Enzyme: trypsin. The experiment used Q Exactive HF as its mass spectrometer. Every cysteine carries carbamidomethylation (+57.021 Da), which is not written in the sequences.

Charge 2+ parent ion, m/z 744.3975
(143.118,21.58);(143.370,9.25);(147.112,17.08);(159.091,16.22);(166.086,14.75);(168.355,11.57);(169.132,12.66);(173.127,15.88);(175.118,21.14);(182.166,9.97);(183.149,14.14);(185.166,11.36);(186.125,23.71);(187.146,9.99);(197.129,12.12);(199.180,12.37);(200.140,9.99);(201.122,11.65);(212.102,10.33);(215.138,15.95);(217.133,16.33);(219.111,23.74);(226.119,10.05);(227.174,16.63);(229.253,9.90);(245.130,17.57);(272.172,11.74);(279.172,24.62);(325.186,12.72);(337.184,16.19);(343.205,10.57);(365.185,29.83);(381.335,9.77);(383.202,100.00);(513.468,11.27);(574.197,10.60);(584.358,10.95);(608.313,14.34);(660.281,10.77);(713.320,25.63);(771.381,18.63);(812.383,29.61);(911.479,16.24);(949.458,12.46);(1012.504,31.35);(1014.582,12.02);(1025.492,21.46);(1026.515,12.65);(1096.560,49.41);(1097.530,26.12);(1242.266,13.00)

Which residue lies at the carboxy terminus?
Phenylalanine [F].

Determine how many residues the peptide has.
Length: 13 residues.

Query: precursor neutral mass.
Evaluating 2 × (m/z − 1.00728) gives 1486.780 Da.

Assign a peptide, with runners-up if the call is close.
FAEVEHVVNAILF (confident)

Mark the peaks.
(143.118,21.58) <?>;(143.370,9.25) <?>;(147.112,17.08) <?>;(159.091,16.22) <?>;(166.086,14.75) <y1+>;(168.355,11.57) <?>;(169.132,12.66) <?>;(173.127,15.88) <?>;(175.118,21.14) <?>;(182.166,9.97) <?>;(183.149,14.14) <?>;(185.166,11.36) <?>;(186.125,23.71) <?>;(187.146,9.99) <?>;(197.129,12.12) <?>;(199.180,12.37) <?>;(200.140,9.99) <?>;(201.122,11.65) <?>;(212.102,10.33) <?>;(215.138,15.95) <?>;(217.133,16.33) <?>;(219.111,23.74) <b2+>;(226.119,10.05) <?>;(227.174,16.63) <?>;(229.253,9.90) <?>;(245.130,17.57) <?>;(272.172,11.74) <?>;(279.172,24.62) <y2+>;(325.186,12.72) <?>;(337.184,16.19) <?>;(343.205,10.57) <?>;(365.185,29.83) <?>;(381.335,9.77) <?>;(383.202,100.00) <?>;(513.468,11.27) <?>;(574.197,10.60) <?>;(584.358,10.95) <?>;(608.313,14.34) <?>;(660.281,10.77) <?>;(713.320,25.63) <b6+>;(771.381,18.63) <?>;(812.383,29.61) <b7+>;(911.479,16.24) <b8+>;(949.458,12.46) <?>;(1012.504,31.35) <?>;(1014.582,12.02) <?>;(1025.492,21.46) <b9+>;(1026.515,12.65) <?>;(1096.560,49.41) <b10+>;(1097.530,26.12) <?>;(1242.266,13.00) <?>

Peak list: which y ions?
y1 and y2.